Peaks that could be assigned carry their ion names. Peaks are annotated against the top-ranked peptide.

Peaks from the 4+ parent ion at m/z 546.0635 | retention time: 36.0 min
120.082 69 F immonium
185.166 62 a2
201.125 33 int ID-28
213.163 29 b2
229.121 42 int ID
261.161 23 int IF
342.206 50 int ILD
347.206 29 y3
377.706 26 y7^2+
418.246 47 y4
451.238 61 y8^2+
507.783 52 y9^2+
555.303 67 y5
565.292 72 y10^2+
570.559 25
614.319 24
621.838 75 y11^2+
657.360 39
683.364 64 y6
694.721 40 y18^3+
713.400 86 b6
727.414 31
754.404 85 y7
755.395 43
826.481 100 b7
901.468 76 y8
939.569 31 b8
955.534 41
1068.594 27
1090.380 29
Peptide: VIDRTQLILDIFAQHAATR [99%]
Calculated mass: 2180.2066 Da
Error: +8.4 ppm
Share of listed intensity explained: 82%
Cleavages seen: 13 of 18
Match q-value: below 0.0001
Observed mass: 2180.225 Da

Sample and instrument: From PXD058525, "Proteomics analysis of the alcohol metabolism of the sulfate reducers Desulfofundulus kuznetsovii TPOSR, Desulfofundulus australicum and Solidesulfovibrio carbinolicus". Protease for the digest: trypsin. The fragmentation method was HCD, and the measurements were made on Orbitrap Exploris 480.